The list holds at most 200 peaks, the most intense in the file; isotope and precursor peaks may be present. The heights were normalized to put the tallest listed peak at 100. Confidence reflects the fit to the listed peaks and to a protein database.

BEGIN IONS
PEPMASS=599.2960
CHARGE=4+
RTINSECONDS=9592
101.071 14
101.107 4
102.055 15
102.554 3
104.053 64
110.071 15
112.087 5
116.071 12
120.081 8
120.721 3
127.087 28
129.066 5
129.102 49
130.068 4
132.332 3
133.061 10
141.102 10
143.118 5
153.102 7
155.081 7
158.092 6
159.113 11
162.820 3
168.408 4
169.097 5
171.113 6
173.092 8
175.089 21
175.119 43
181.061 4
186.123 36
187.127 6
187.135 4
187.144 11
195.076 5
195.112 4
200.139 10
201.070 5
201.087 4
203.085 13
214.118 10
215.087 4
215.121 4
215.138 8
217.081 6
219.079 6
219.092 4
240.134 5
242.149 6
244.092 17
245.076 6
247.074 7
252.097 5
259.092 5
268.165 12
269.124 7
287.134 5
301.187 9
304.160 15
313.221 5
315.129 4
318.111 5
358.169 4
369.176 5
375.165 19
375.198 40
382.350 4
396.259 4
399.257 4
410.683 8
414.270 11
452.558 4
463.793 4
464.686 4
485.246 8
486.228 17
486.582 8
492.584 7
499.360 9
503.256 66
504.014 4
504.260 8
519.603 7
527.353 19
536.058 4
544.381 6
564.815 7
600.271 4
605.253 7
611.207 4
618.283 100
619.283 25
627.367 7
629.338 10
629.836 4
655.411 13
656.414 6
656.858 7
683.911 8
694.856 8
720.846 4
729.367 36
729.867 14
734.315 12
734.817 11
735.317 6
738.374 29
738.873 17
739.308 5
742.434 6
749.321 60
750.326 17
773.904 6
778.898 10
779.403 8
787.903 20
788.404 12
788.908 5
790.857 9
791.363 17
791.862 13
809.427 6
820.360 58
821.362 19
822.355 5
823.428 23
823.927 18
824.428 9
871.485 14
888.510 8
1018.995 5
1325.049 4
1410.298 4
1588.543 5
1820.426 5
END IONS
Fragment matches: 175.12 -> y1; 304.16 -> y2; 375.20 -> y3; 503.26 -> y4; 618.28 -> y5; 749.32 -> y6; 375.17 -> y6^2; 820.36 -> y7; 410.68 -> y7^2; 200.14 -> b2; 301.19 -> b3; 414.27 -> b4; 527.35 -> b5; 655.41 -> b6; 871.49 -> b8; 564.82 -> b10^2; 629.34 -> b11^2; 694.86 -> b12^2; 738.37 -> b13^2; 492.58 -> b13^3; 787.90 -> b14^2; 823.43 -> b15^2; 158.09 -> y1-NH3; 287.13 -> y2-NH3; 358.17 -> y3-NH3; 485.25 -> y4-H2O; 486.23 -> y4-NH3; 396.26 -> b4-H2O; 729.37 -> b13-H2O^2; 778.90 -> b14-H2O^2; 101.11 -> a1; 499.36 -> a5; 143.12 -> internal VA-CO; 155.08 -> internal AT-H2O; 171.11 -> internal VA; 173.09 -> internal AT; 175.09 -> internal AM-CO; 187.14 -> internal TL-CO; 201.07 -> internal MS-H2O; 201.09 -> internal AE; 203.09 -> internal AM; 215.14 -> internal TL; 217.08 -> internal SE; 219.08 -> internal MS; 242.15 -> internal LQ; 244.09 -> internal DQ; 247.07 -> internal MD; 259.09 -> internal EE; 315.13 -> internal DQA; 318.11 -> internal AMD; 399.26 -> internal ATLL; 101.07 -> imm(Q); 102.06 -> imm(E); 104.05 -> imm(M); 112.09 -> imm(R-NH3); 504.26 -> y4 13C; 619.28 -> y5 13C; 629.84 -> b11^2 13C; 656.41 -> b6 13C; 729.87 -> b13-H2O^2 13C; 738.87 -> b13^2 13C; 750.33 -> y6 13C; 779.40 -> b14-H2O^2 13C; 788.40 -> b14^2 13C; 788.91 -> b14^2 13C2; 821.36 -> y7 13C; 823.93 -> b15^2 13C; 824.43 -> b15^2 13C2
Candidates, best first: {"KATLLQSEKEEMSVAMDQAER": 0.99}
Chemical formula: C98H168N28O37S2
Calculated mass: 2393.1567 Da
Precursor error: -0.7 ppm
Intensity explained: 68%
Bond coverage: 17 of 20
Precursor neutral mass: 2393.155 Da
Order not shown by the fragments: K1-A2, S7-E8, K9-E10

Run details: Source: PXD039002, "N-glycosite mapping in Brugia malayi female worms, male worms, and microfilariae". Sample source (organism): Brugia malayi. Experimental condition: material: whole worms; time: adult male; treatment: PNGase F deglycosylation in 18O water; extract: total tryptic peptides (no enrichment). Proteins were digested with trypsin. Instrument used: Q Exactive.